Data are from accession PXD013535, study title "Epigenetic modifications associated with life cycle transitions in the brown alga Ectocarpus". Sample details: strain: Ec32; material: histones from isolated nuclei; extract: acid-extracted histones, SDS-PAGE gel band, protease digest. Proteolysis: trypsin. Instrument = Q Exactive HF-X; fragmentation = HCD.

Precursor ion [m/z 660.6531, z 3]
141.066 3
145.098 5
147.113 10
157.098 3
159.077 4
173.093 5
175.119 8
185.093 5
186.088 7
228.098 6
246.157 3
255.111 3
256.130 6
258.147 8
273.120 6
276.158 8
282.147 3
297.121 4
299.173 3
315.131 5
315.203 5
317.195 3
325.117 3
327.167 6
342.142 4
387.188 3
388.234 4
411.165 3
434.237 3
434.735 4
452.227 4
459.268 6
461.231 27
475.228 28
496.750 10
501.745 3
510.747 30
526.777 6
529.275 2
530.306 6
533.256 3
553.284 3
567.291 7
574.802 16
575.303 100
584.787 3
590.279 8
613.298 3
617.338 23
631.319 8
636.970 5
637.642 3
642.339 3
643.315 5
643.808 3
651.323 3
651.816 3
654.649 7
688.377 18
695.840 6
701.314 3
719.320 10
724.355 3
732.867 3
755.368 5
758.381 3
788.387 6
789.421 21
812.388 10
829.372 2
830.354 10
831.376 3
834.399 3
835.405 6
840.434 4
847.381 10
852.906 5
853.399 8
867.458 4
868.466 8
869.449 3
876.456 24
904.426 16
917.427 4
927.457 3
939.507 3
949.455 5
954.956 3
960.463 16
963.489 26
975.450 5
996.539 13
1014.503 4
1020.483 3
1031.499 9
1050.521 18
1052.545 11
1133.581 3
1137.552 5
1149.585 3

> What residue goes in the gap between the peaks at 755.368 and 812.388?
Difference 57.020, in line with glycine (G) (residue mass 57.021).

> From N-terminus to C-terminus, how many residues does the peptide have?
Number of residues: 18.

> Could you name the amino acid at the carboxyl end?
Lysine, i.e. K.

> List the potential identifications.
ATAERPEGHALQEGQEEK (almost certain, 99%)

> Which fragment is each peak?
145.10: a2; 147.11: y1; 173.09: b2; 256.13: b5-H2O^2; 258.15: y2-H2O; 276.16: y2; 297.12: int. QEG-H2O; 315.13: int. QEG; 387.19: y3-H2O; 475.23: b9^2; 501.75: b10-H2O^2; 510.75: b10^2; 529.28: b5; 533.26: y4; 567.29: b11^2; 584.79: y10^2; 590.28: y5; 613.30: y11^2; 631.32: b12^2; 636.97: y17^3; 654.65: p-H2O^3; 695.84: b13^2; 701.31: y6-H2O; 719.32: y6; 724.36: b14^2; 755.37: b7; 788.39: b15^2; 812.39: b8; 829.37: y7-H2O; 830.35: y7-NH3; 847.38: y7; 852.91: b16^2; 904.43: y16^2; 917.43: b17^2; 949.46: b9; 954.96: y17^2; 960.46: y8; 1020.48: b10; 1031.50: y9; 1133.58: b11